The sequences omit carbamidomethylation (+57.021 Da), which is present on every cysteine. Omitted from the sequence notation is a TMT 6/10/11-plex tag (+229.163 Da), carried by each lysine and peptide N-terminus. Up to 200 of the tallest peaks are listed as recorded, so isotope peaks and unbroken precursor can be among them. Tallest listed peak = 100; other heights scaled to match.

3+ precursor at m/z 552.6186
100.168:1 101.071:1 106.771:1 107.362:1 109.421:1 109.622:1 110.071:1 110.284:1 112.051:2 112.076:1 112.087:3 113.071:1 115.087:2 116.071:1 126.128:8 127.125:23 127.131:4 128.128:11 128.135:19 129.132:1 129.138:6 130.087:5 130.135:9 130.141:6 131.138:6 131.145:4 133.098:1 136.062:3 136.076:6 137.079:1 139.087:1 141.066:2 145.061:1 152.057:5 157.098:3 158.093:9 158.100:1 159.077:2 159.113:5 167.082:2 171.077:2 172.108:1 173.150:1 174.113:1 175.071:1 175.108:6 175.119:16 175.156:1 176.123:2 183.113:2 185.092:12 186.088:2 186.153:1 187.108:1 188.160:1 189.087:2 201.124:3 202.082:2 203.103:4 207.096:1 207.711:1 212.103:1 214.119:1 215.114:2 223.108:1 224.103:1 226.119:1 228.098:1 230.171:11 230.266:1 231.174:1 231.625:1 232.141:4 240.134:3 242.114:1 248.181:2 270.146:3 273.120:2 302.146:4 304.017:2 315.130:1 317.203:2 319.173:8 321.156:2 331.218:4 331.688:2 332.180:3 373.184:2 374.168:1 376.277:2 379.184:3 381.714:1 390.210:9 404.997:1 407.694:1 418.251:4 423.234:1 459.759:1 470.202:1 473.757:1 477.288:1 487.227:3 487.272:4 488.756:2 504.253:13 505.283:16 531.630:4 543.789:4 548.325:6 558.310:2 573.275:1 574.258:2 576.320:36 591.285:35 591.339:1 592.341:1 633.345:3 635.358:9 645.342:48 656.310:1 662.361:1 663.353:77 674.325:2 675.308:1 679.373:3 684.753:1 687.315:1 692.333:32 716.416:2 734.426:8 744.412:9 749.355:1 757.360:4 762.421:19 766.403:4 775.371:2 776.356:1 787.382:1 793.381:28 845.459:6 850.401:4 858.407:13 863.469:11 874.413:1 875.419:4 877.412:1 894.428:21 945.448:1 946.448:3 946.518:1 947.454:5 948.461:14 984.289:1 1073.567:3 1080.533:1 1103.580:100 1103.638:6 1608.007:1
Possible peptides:
  TSSASVTTTSNASGR - secure, 99%
Theoretical neutral mass: 1654.8325 Da; Matched intensity: 70%; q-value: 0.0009; Source protein: Keratin, type I cytoskeletal 13 (KRT13, P13646); Residues: 436-450; Taxon: Homo sapiens; Measured neutral mass: 1654.834 Da; Order not shown by the fragments: none
Peak identities: y1 = 175.119, y2 = 232.141, y3 = 319.173, y4 = 390.210, y5 = 504.253, y6 = 591.285, y7 = 692.333, y8 = 793.381, y9 = 894.428, y11 = 1080.533, b1 = 331.218, b2 = 418.251, b3 = 505.283, b4 = 576.320, b5 = 663.353, b6 = 762.421, b7 = 863.469, y1-17 = 158.093, y2-17 = 215.114, y3-17 = 302.146, y4-17 = 373.184, y5-17 = 487.227, y6-18 = 573.275, y6-17 = 574.258, y7-18 = 674.325, y7-17 = 675.308, y8-18 = 775.371, y8-17 = 776.356, b3-18 = 487.272, b4-18 = 558.310, b5-18 = 645.342, b6-18 = 744.412, b7-18 = 845.459, a3 = 477.288, a4 = 548.325, a5 = 635.358, a6 = 734.426, int SA-18 = 141.066, int SG = 145.061, int SA = 159.077, int SV-28 = 159.113, int TS-18 = 171.077, int SS = 175.071, int TT-28 = 175.108, int VT-18 = 183.113, int TT-18 = 185.092, int NA = 186.088, int SV = 187.108, int TS = 189.087, int VT = 201.124, int SN = 202.082, int TT = 203.103, int SNA = 273.120, int TSNA = 374.168, imm. R-17 = 112.087, intact tag = 230.171, reporter = 126.128, reporter = 127.125, reporter = 127.131, reporter = 128.128, reporter = 128.135, reporter = 129.132, reporter = 129.138, reporter = 130.135, reporter = 130.141, reporter = 131.138, reporter = 131.145, y1+i = 176.123, intact tag+i = 231.174

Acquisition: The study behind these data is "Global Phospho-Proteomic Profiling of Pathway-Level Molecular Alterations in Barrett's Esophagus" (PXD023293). The sample derives from Homo sapiens. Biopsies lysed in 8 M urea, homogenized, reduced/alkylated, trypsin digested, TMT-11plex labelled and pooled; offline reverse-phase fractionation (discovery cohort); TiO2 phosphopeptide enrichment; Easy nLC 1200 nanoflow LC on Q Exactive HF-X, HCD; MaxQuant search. The enzyme used for digestion was trypsin. Run on Q Exactive HF-X. Fragment peaks have been charge-reduced to 1+ wherever their charge could be determined.